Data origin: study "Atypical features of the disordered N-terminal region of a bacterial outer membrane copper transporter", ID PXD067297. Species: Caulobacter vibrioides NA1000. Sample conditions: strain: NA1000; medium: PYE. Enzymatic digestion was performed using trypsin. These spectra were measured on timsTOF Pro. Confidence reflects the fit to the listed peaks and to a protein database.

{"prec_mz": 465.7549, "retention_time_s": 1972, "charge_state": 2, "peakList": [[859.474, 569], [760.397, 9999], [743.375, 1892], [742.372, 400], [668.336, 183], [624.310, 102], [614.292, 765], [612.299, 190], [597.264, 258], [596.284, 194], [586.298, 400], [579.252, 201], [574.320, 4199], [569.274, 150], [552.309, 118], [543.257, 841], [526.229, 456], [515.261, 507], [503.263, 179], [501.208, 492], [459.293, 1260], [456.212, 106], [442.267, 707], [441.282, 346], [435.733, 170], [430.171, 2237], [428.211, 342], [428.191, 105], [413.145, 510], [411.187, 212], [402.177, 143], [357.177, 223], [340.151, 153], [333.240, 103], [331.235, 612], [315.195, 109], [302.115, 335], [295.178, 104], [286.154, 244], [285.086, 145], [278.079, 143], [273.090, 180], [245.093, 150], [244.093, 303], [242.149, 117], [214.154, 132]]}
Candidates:
* AVWDQLAK	99%
Monoisotopic mass: 929.4971 Da
Precursor error: -2.0 ppm
Intensity explained: 77%
Bonds covered: 5 of 7
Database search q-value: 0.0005
Precursor neutral mass: 929.495 Da
Marked peaks:
331.235,y3
459.293,y4
574.320,y5
760.397,y6
859.474,y7
441.282,y4-H2O
442.267,y4-NH3
743.375,y6-NH3
214.154,internal QL-CO
242.149,internal QL
244.093,internal DQ
286.154,internal VW
302.115,internal WD
357.177,internal DQL
430.171,internal WDQ
543.257,internal WDQL